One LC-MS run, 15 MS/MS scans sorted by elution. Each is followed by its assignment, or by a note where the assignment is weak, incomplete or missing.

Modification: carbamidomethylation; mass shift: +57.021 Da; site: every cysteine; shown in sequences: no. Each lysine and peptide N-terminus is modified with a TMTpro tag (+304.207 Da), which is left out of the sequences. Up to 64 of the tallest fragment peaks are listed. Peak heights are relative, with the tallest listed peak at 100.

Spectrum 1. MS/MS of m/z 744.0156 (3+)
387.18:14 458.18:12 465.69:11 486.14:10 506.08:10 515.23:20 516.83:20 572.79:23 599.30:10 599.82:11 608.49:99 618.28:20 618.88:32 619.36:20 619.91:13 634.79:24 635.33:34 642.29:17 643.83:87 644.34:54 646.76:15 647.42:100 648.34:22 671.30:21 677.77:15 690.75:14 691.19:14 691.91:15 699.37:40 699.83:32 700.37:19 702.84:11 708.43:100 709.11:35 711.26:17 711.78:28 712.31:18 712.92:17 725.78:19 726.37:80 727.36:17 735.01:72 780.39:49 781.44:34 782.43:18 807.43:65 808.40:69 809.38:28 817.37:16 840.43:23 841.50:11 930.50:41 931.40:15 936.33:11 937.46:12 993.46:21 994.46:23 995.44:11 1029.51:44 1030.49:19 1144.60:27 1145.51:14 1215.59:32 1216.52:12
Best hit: SSTAEPTADAGEPYEDQR as its M+2 isotope, probability 60%
Neutral mass: 2229.025 Da (M+2 peak)
Fragment ions: [(807.43, "y6"), (936.33, "y7"), (993.46, "y8"), (780.39, "b5"), (618.28, "b10++"), (646.76, "b11++"), (711.26, "b12++")]

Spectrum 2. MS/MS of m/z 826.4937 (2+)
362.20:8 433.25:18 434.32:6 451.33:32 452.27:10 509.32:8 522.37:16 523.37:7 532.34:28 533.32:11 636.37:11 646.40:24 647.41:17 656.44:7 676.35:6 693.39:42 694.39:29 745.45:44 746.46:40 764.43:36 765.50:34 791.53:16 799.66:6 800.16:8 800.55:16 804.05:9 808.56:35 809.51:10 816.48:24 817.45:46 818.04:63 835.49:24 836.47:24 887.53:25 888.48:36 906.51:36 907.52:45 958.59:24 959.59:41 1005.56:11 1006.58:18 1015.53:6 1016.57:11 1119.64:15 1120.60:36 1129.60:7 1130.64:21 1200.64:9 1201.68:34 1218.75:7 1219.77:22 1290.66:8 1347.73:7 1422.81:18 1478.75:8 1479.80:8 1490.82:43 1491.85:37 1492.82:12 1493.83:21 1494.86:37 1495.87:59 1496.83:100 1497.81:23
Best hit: GAVNVAAAGNAK as its M+1 isotope, probability 99%
Chemical formula: C59[13C]14H125N17[15N]4O21
Neutral mass: 1650.973 Da (M+1 peak)
Order not shown by the fragments: none
Fragment ions: [(451.33, "y1"), (522.37, "y2"), (636.37, "y3"), (693.39, "y4"), (764.43, "y5"), (835.49, "y6"), (906.51, "y7"), (1005.56, "y8"), (1119.64, "y9"), (1218.75, "y10"), (362.20, "b1"), (433.25, "b2"), (532.34, "b3"), (646.40, "b4"), (745.45, "b5"), (816.48, "b6"), (887.53, "b7"), (958.59, "b8"), (1015.53, "b9"), (1129.60, "b10"), (1200.64, "b11"), (676.35, "y4-NH3"), (452.27, "y1 13C"), (523.37, "y2 13C"), (533.32, "b3 13C")]

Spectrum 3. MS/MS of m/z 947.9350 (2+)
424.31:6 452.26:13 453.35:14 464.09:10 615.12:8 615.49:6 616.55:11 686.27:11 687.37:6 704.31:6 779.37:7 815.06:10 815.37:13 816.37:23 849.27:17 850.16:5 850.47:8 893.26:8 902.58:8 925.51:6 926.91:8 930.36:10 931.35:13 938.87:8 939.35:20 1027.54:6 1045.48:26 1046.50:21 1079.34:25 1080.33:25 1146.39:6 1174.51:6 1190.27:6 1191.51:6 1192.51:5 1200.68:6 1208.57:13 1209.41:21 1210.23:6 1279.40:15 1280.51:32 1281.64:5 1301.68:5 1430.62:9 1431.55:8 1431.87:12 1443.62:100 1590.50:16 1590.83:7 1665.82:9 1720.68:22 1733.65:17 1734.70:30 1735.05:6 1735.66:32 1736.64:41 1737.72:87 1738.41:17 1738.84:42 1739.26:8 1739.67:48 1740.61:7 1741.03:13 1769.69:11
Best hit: FYAETEQQECER as its M+1 isotope, probability 95%
Chemical formula: C74[13C]7H121N19[15N]2O29S
Neutral mass: 1893.855 Da (M+1 peak)
Order not shown by the fragments: T5-E6, E11-R12
Fragment ions: [(464.09, "y3"), (849.27, "y6"), (1079.34, "y8"), (1208.57, "y9"), (1279.40, "y10"), (452.26, "b1"), (686.27, "b3"), (815.37, "b4"), (1045.48, "b6"), (1301.68, "b8"), (1430.62, "b9"), (1590.50, "b10"), (704.31, "y5-NH3"), (1190.27, "y9-H2O"), (1027.54, "b6-H2O"), (424.31, "a1"), (939.35, "prec-NH3++"), (850.16, "y6 13C"), (1046.50, "b6 13C"), (1431.55, "b9 13C")]

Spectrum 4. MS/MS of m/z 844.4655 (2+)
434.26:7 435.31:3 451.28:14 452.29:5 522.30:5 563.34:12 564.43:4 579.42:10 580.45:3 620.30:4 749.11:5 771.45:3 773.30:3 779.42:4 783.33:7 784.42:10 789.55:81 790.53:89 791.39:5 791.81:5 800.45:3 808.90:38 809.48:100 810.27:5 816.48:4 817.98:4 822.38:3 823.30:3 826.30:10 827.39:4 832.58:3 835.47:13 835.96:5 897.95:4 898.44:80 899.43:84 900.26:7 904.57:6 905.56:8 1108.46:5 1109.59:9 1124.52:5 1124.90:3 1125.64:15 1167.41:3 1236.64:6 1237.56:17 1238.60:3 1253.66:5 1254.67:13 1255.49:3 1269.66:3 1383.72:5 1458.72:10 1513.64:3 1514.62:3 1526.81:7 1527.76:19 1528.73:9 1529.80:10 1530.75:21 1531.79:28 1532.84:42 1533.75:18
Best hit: EEGYDPLQK as its M+1 isotope, probability 99%
Chemical formula: C63[13C]14H121N13[15N]4O24
Neutral mass: 1686.916 Da (M+1 peak)
Order not shown by the fragments: P6-L7
Fragment ions: [(451.28, "y1"), (579.42, "y2"), (789.55, "y4"), (904.57, "y5"), (1253.66, "y8"), (434.26, "b1"), (563.34, "b2"), (620.30, "b3"), (783.33, "b4"), (898.44, "b5"), (1108.46, "b7"), (435.31, "b1 13C"), (452.29, "y1 13C"), (564.43, "b2 13C"), (580.45, "y2 13C")]

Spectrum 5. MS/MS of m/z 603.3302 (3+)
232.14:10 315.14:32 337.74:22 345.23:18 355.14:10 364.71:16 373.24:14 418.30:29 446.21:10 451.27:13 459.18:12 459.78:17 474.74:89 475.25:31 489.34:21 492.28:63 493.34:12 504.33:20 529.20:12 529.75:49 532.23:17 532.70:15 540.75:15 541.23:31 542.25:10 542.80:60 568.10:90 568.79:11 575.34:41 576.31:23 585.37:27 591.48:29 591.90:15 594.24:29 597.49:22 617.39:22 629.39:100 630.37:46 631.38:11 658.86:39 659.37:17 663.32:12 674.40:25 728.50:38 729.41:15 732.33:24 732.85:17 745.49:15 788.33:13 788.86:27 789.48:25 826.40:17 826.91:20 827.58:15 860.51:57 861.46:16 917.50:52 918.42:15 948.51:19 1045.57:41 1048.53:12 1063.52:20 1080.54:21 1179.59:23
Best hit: LAQGADGYVHFIGR, probability 99%
Chemical formula: C76[13C]7H127N21[15N]2O22
Precursor error: -0.8 ppm
Neutral mass: 1806.969 Da
Termini: one end was not made by the enzyme
Order not shown by the fragments: G13-R14
Fragment ions: [(232.14, "y2"), (345.23, "y3"), (492.28, "y4"), (629.39, "y5"), (315.14, "y5++"), (728.50, "y6"), (364.71, "y6++"), (446.21, "y7++"), (948.51, "y8"), (474.74, "y8++"), (1063.52, "y9"), (568.10, "y10++"), (418.30, "b1"), (489.34, "b2"), (617.39, "b3"), (674.40, "b4"), (745.49, "b5"), (860.51, "b6"), (917.50, "b7"), (459.18, "b7++"), (1080.54, "b8"), (541.23, "b8++"), (1179.59, "b9"), (658.86, "b10++"), (732.33, "b11++"), (788.86, "b12++"), (597.49, "prec-H2O+++"), (493.34, "y4 13C"), (630.37, "y5 13C"), (729.41, "y6 13C"), (861.46, "b6 13C"), (918.42, "b7 13C")]

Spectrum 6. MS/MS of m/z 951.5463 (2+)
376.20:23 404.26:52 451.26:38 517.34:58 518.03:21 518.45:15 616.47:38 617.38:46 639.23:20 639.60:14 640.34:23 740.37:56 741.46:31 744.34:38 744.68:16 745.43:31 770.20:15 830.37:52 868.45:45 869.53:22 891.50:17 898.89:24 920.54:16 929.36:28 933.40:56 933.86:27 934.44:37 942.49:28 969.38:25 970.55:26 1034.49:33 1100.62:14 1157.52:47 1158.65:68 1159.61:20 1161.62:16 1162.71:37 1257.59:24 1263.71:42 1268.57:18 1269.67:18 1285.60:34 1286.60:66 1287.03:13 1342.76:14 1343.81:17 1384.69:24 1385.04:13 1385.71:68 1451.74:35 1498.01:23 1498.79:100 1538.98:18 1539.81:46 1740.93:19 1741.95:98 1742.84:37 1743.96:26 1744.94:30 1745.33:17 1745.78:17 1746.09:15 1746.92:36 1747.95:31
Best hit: VIVQ[+0.9840]GMTGATGMK, probability 80% or VIVQGMTGATGMK as its M+1 isotope, probability 10%
Neutral mass: 1901.078 Da
Fragment ions, assuming the first: [(451.26, "y1"), (639.23, "y3"), (740.37, "y4"), (868.45, "y6"), (969.38, "y7"), (1100.62, "y8"), (1157.52, "y9"), (1286.60, "y10"), (1385.71, "y11"), (1498.79, "y12"), (404.26, "b1"), (517.34, "b2"), (616.47, "b3"), (933.40, "b6"), (1034.49, "b7"), (1162.71, "b9"), (1263.71, "b10"), (1451.74, "b12"), (1268.57, "y10-H2O"), (376.20, "a1"), (942.49, "prec-H2O++"), (741.46, "y4 13C"), (869.53, "y6 13C"), (1269.67, "y10-H2O 13C")]

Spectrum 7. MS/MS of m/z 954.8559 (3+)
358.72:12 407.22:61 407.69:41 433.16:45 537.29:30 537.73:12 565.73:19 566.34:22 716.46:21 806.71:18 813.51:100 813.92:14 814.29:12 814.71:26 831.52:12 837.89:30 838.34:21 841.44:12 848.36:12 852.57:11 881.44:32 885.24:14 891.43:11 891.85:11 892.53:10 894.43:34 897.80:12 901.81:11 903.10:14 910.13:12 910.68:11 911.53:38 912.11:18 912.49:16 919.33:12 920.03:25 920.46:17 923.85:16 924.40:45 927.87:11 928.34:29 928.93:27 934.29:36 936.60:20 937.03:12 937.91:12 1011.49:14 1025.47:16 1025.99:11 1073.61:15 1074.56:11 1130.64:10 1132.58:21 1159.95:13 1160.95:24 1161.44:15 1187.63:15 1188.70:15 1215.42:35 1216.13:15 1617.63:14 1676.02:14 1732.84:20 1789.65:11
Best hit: QPPVNAPFDYQLGGPYPPPAK as its M+1 isotope, probability 80% or QPPVN[+0.9840]APFDYQLGGPYPPPAK, probability 5%
Neutral mass: 2861.546 Da (M+1 peak)
Fragment ions, assuming the first: [(716.46, "y4"), (358.72, "y4++"), (813.51, "y5"), (407.22, "y5++"), (1073.61, "y7"), (537.29, "y7++"), (1130.64, "y8"), (565.73, "y8++"), (1187.63, "y9"), (927.87, "y14++"), (1011.49, "y16++"), (1215.42, "y20++"), (433.16, "b1"), (911.53, "b6"), (837.89, "b12++"), (1025.47, "b16++"), (934.29, "b15-H2O++"), (1074.56, "y7 13C")]

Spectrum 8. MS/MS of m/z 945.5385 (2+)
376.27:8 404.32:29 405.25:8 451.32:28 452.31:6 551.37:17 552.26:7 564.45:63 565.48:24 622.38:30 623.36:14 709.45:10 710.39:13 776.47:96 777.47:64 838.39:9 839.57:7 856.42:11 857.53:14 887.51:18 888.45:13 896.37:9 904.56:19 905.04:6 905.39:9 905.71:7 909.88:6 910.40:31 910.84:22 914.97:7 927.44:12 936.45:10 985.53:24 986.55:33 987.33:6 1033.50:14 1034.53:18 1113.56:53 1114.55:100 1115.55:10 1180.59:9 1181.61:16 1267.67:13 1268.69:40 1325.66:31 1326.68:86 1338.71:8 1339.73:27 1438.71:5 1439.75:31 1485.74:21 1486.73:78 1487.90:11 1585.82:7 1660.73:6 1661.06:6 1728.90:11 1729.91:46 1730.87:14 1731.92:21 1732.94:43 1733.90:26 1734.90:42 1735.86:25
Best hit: VFASFEQPDLK as its M+1 isotope, probability 99%
Chemical formula: C76[13C]14H139N15[15N]4O24
Neutral mass: 1889.062 Da (M+1 peak)
Order not shown by the fragments: P8-D9
Fragment ions: [(451.32, "y1"), (564.45, "y2"), (776.47, "y4"), (904.56, "y5"), (1033.50, "y6"), (1180.59, "y7"), (1267.67, "y8"), (1338.71, "y9"), (1485.74, "y10"), (404.32, "b1"), (551.37, "b2"), (622.38, "b3"), (709.45, "b4"), (856.42, "b5"), (985.53, "b6"), (1113.56, "b7"), (1325.66, "b9"), (1438.71, "b10"), (887.51, "y5-NH3"), (838.39, "b5-H2O"), (376.27, "a1"), (405.25, "b1 13C"), (452.31, "y1 13C"), (552.26, "b2 13C"), (565.48, "y2 13C"), (623.36, "b3 13C")]

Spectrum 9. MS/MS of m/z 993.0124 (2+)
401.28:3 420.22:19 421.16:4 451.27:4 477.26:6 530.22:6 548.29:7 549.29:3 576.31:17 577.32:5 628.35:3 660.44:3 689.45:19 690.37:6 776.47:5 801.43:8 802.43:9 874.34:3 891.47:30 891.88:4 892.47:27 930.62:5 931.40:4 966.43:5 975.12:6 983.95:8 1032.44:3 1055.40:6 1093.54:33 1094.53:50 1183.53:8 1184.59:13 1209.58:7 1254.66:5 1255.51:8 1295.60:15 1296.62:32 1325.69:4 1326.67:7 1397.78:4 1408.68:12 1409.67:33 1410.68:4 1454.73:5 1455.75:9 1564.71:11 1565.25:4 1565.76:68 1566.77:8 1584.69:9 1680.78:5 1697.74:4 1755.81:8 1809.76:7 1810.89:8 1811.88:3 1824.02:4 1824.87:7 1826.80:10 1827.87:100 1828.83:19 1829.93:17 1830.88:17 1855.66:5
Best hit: DGVISDYEAAEELIR as its M+1 isotope, probability 99%
Chemical formula: C80[13C]7H139N19[15N]2O31
Neutral mass: 1984.010 Da (M+1 peak)
Order not shown by the fragments: none
Fragment ions: [(401.28, "y3"), (530.22, "y4"), (801.43, "y7"), (930.62, "y8"), (1093.54, "y9"), (1295.60, "y11"), (1408.68, "y12"), (1564.71, "y14"), (420.22, "b1"), (477.26, "b2"), (576.31, "b3"), (689.45, "b4"), (776.47, "b5"), (891.47, "b6"), (1183.53, "b8"), (1254.66, "b9"), (1325.69, "b10"), (1454.73, "b11"), (1809.76, "b14"), (1565.76, "b12-H2O"), (548.29, "a3"), (421.16, "b1 13C"), (577.32, "b3 13C"), (690.37, "b4 13C"), (1566.77, "b12-H2O 13C"), (1810.89, "b14 13C")]

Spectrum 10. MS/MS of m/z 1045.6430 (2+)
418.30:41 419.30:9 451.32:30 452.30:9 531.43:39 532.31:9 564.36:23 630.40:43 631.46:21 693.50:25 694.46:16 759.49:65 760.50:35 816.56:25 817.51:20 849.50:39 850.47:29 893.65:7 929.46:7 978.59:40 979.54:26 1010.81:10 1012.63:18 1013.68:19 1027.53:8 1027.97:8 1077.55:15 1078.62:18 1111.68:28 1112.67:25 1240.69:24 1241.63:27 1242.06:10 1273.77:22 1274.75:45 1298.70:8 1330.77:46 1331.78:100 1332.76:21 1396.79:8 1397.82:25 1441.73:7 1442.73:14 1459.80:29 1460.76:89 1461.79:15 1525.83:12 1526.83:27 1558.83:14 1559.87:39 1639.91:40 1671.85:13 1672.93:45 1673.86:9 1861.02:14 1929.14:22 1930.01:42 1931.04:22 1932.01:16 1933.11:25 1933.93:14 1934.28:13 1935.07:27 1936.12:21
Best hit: LLVEGPVVEGVELK as its M+1 isotope, probability 99%
Chemical formula: C84[13C]14H167N17[15N]4O27
Neutral mass: 2089.271 Da (M+1 peak)
Order not shown by the fragments: P6-V7, G10-V11
Fragment ions: [(451.32, "y1"), (564.36, "y2"), (693.50, "y3"), (849.50, "y5"), (978.59, "y6"), (1077.55, "y7"), (1273.77, "y9"), (1330.77, "y10"), (1459.80, "y11"), (1558.83, "y12"), (1671.85, "y13"), (418.30, "b1"), (531.43, "b2"), (630.40, "b3"), (759.49, "b4"), (816.56, "b5"), (1012.63, "b7"), (1111.68, "b8"), (1240.69, "b9"), (1396.79, "b11"), (1525.83, "b12"), (1441.73, "y11-H2O"), (1442.73, "y11-NH3"), (419.30, "b1 13C"), (452.30, "y1 13C"), (532.31, "b2 13C"), (631.46, "b3 13C"), (760.50, "b4 13C"), (979.54, "y6 13C")]

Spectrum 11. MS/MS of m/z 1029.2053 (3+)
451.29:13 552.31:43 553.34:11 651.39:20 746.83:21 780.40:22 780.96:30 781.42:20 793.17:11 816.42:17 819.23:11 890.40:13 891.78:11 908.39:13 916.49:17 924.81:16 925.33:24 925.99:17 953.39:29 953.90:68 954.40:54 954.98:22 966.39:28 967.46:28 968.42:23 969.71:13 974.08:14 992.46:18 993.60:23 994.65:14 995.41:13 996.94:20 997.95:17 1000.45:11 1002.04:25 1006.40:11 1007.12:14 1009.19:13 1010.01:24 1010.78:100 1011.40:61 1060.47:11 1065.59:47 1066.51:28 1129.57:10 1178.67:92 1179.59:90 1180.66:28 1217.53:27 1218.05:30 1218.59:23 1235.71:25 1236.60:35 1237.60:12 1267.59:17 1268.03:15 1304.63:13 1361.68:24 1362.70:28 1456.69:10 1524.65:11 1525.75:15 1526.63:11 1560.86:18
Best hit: DENVGFVIGPQVYGNYDNFVTK as its M+2 isotope, probability 95%
Chemical formula: C129[13C]14H213N29[15N]4O42
Neutral mass: 3084.594 Da (M+2 peak)
Order not shown by the fragments: D1-E2, N3-F6, P10-V12, N15-F19
Fragment ions: [(451.29, "y1"), (552.31, "y2"), (651.39, "y3"), (1304.63, "y8"), (1361.68, "y9"), (1524.65, "y10"), (953.90, "y14++"), (1010.01, "y15++"), (1268.03, "y20++"), (966.39, "b6"), (1065.59, "b7"), (1178.67, "b8"), (1235.71, "b9"), (780.40, "b12++"), (890.40, "b14++"), (553.34, "y2 13C"), (1066.51, "b7 13C")]

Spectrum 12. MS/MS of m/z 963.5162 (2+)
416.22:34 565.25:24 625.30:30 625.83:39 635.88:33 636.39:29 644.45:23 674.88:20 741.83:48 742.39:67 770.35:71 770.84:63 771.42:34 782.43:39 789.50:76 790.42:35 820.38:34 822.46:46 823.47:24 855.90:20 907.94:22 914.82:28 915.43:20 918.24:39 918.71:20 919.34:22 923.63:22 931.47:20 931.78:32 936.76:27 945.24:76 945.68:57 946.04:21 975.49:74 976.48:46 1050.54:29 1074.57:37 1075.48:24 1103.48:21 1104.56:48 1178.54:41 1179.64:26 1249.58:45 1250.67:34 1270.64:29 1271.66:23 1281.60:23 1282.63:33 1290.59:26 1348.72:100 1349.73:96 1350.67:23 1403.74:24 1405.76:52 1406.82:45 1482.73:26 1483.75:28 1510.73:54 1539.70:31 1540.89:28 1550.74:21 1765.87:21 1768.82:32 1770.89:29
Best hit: no confident match
Neutral mass: 1925.018 Da

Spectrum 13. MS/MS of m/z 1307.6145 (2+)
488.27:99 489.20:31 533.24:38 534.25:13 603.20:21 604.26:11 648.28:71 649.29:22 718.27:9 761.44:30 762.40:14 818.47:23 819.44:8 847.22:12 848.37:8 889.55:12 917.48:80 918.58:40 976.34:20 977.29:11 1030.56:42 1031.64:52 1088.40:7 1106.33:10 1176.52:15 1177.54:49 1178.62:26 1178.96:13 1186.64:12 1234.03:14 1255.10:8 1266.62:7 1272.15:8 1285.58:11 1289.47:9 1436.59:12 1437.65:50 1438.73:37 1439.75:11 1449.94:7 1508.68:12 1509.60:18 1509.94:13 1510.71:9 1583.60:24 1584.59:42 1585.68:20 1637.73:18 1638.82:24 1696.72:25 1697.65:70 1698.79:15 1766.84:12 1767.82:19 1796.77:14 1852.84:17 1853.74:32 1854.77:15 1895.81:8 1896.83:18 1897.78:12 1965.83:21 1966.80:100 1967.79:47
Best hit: IDDLGVLFEMAEEEDDPDTR as its M+1 isotope, probability 99%
Chemical formula: C105[13C]7H174N24[15N]2O43S
Neutral mass: 2613.214 Da (M+1 peak)
Order not shown by the fragments: I1-D2, E9-M10, P17-R20
Fragment ions: [(488.27, "y4"), (603.20, "y5"), (718.27, "y6"), (847.22, "y7"), (976.34, "y8"), (1176.52, "y10"), (1436.59, "y12"), (1583.60, "y13"), (1696.72, "y14"), (1852.84, "y16"), (1965.83, "y17"), (533.24, "b2"), (648.28, "b3"), (761.44, "b4"), (818.47, "b5"), (917.48, "b6"), (1030.56, "b7"), (1177.54, "b8"), (1437.65, "b10"), (1508.68, "b11"), (1637.73, "b12"), (1766.84, "b13"), (1895.81, "b14"), (1088.40, "y9-NH3"), (1289.47, "y11-H2O"), (889.55, "a6 or y15-H2O++"), (489.20, "y4 13C"), (534.25, "b2 13C"), (649.29, "b3 13C"), (762.40, "b4 13C"), (819.44, "b5 13C"), (848.37, "y7 13C"), (918.58, "b6 13C"), (977.29, "y8 13C"), (1178.62, "b8 13C"), (1438.73, "b10 13C")]

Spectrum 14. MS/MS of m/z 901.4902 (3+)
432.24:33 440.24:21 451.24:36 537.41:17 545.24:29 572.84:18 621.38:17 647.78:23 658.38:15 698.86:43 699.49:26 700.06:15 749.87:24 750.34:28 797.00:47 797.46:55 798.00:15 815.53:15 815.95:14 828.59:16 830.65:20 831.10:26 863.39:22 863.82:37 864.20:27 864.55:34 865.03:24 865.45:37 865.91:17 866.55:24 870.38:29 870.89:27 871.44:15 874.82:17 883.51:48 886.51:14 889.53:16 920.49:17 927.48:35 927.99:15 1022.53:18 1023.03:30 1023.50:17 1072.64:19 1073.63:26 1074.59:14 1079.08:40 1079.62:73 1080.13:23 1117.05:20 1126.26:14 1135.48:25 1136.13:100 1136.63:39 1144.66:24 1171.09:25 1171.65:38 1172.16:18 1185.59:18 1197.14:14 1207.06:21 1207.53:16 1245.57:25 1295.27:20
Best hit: VGAEEVLAAGDSLLDADLLLAADR as its M+1 isotope, probability 90%
Chemical formula: C111[13C]7H198N28[15N]2O41
Neutral mass: 2701.449 Da (M+1 peak)
Order not shown by the fragments: V1-V6, L7-A8, G10-L13, D15-A16, D17-L18, D23-R24
Fragment ions: [(432.24, "y4"), (545.24, "y5"), (658.38, "y6"), (886.51, "y8"), (1072.64, "y10"), (1185.59, "y11"), (889.53, "b6"), (1073.63, "b8"), (1144.66, "b9"), (1023.03, "b18++"), (1079.08, "b19++"), (1171.09, "b21++"), (1207.06, "b22++"), (864.20, "b15-H2O++"), (1074.59, "b8 13C")]

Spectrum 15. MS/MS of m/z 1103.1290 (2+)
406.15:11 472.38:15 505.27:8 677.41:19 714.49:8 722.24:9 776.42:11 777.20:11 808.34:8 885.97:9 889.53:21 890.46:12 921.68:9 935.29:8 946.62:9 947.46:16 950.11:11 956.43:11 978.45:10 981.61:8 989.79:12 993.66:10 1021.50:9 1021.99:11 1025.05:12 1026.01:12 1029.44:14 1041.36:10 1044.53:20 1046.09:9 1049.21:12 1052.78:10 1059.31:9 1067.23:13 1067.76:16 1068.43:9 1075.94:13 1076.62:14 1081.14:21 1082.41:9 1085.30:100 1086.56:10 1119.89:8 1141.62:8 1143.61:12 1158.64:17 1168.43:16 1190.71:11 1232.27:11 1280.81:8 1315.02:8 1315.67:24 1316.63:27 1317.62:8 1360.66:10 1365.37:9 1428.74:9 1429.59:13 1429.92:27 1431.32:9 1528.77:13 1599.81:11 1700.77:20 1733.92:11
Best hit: TVTAVLGTLAEAADDALLR as its M+1 isotope, probability 99%
Chemical formula: C90[13C]7H167N23[15N]2O32
Neutral mass: 2204.243 Da (M+1 peak)
Order not shown by the fragments: T3-A4, T8-L9, A10-E11, A12-D15, A16-R19
Fragment ions: [(472.38, "y4"), (1044.53, "y10"), (1315.67, "y13"), (1428.74, "y14"), (406.15, "b1"), (505.27, "b2"), (677.41, "b4"), (776.42, "b5"), (889.53, "b6"), (946.62, "b7"), (1360.66, "b11"), (956.43, "y9-NH3"), (1599.81, "b14-H2O"), (890.46, "b6 13C")]

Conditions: Derived from Streptomyces formicae. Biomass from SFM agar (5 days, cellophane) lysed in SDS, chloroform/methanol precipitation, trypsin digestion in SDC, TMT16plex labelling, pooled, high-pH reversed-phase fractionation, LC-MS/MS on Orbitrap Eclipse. Conditions of this sample: material: whole-cell biomass; medium: SFM agar; time: 5 days growth. The proteins were cleaved with trypsin. Instrument: Orbitrap Eclipse, CID. Fragments were measured at unit resolution, so match them within 0.5 m/z.